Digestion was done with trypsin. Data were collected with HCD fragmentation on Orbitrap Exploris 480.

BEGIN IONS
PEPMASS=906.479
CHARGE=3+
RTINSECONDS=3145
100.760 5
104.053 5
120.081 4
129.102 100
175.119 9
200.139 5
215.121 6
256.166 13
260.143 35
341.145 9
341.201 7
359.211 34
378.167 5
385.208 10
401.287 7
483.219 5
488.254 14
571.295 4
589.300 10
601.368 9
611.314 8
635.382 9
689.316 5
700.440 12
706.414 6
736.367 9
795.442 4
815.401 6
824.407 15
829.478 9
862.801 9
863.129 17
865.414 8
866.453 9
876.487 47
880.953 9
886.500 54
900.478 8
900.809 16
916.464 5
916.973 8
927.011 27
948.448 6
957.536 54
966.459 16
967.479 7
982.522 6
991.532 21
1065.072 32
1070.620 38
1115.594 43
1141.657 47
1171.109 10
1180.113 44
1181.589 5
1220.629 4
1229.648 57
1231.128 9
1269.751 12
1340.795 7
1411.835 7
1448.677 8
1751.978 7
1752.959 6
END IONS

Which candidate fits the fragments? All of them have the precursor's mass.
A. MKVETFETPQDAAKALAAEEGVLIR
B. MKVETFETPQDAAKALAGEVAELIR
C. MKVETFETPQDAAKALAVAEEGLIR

B. Looking at matched b and y ions, we get 31 for A, 34 for B and 31 for C.

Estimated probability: 99%
What each peak is: 104.05: imm. M; 120.08: imm. F; 175.12: y1; 200.14: internal-AK; 256.17: internal-ALA; 260.14: b2; 341.15: internal-PQD; 341.20: b3-H2O; 359.21: b3; 378.17: internal-ETF; 401.29: y3; 483.22: internal-PQDAA; 488.25: b4; 571.30: b5-H2O; 589.30: b5; 601.37: y5; 611.31: internal-PQDAAK; 635.38: y12++; 689.32: b12++; 700.44: y6; 706.41: y14++; 736.37: b6; 815.40: b15-H2O++; 824.41: b15++; 829.48: y7; 862.80: y24+++; 863.13: y24+++ isotope; 865.41: b7; 876.49: y17++; 880.95: b16++; 886.50: y8; 900.48: prec-H2O+++; 900.81: prec-NH3+++; 916.46: b17++; 916.97: b17++ isotope; 927.01: y18++; 948.45: b8-H2O; 957.54: y9; 966.46: b8; 982.52: y19-H2O++; 991.53: y19++; 1065.07: y20++; 1070.62: y10; 1115.59: y21++; 1141.66: y11; 1171.11: y22-H2O++; 1180.11: y22++; 1220.63: y23-H2O++; 1229.65: y23++; 1269.75: y12; 1340.80: y13; 1411.84: y14; 1448.68: b13; 1751.98: y17